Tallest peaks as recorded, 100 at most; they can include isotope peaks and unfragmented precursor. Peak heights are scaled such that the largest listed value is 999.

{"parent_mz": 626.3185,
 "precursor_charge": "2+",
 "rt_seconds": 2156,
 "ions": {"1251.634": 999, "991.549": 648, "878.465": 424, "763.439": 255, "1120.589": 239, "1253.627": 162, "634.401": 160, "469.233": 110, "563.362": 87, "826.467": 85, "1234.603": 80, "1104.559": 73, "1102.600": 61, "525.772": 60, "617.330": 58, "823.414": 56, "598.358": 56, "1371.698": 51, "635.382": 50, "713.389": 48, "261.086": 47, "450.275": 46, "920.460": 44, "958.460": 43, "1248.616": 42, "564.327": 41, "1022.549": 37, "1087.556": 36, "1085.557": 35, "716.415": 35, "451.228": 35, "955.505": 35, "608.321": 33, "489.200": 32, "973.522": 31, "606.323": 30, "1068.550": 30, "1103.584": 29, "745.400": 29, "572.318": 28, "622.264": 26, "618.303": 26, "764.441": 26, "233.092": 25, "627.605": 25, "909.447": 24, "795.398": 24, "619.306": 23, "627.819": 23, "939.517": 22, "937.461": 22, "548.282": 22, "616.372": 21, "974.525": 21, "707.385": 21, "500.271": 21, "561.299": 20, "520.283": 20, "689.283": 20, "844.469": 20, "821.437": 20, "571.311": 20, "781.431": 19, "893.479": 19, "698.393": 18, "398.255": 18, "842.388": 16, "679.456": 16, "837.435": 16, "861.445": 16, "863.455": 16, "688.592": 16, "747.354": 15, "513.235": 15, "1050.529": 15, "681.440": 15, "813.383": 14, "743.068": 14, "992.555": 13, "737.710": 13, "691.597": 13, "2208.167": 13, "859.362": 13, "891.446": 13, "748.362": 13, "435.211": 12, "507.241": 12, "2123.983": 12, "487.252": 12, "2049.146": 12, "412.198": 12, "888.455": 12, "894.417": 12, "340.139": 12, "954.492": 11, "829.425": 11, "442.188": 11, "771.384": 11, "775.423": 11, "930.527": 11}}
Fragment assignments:
450.275 → y3+ +RKF
563.362 → y4+ +L
634.401 → y5+ +A
763.439 → y6+ +E
878.465 → y7+ +D
991.549 → y8+ +L
1120.589 → y9+ +E
261.086 → b2+ +ME
489.200 → b4+ +LD
689.283 → b6+ +EA
958.460 → b8+ +LR
861.445 → y7-NH3+
1068.550 → b9-H2O+
233.092 → a2+
1251.634 → prec+
764.441 → y6+ isotope
992.555 → y8+ isotope
Putative IDs:
1. MELDEALRKF - firm, 99%
Modified residues: none; Elemental formula: C55H90N14O17S; Monoisotopic mass: 1250.6329 Da; Bond coverage: 8 of 9; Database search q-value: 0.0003; Precursor neutral mass: 1250.622 Da; Order taken from the database: K9-F10

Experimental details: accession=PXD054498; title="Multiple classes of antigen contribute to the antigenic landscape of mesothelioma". This one is from Homo sapiens. Experimental condition: material: pleural effusion cells; clinical group: epithelioid malignant pleural mesothelioma; extract: HLA class I peptides (W6/32 immunoprecipitation). These peptides were analyzed without prior protease digestion. Source instrument: Bruker Daltonics timsTOF series.